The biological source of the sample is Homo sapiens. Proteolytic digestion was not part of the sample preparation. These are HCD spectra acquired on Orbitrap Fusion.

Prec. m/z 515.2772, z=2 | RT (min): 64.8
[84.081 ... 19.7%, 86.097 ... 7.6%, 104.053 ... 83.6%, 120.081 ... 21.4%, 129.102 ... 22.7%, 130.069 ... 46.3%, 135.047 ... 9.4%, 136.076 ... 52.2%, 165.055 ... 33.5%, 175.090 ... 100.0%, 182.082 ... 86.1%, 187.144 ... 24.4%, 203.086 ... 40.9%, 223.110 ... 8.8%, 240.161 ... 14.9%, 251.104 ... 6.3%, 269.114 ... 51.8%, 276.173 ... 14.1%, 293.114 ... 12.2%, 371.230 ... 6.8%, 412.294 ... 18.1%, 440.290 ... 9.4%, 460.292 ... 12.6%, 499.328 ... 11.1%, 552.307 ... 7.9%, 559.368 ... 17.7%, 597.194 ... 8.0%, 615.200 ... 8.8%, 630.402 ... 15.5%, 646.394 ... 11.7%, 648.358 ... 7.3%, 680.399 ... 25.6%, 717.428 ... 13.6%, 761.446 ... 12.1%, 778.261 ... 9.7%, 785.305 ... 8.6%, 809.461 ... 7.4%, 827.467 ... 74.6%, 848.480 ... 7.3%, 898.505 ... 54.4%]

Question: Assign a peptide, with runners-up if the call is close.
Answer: MAFKLGLSY 0.99

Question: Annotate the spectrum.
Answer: imm(K-NH3) (84.081) | imm(L/I) (86.097) | imm(M) (104.053) | imm(F) (120.081) | imm(Y) (136.076) | a2 (175.090) | y1 (182.082) | b2 (203.086) | y2-H2O (251.104) | y2 (269.114) | internal FK (276.173) | internal LGLS (371.230) | internal KLGL (412.294) | internal AFKL (460.292) | y5 (552.307) | b6 (648.358) | y6 (680.399) | b7 (761.446) | y7-H2O (809.461) | y7 (827.467) | b8 (848.480) | y8 (898.505)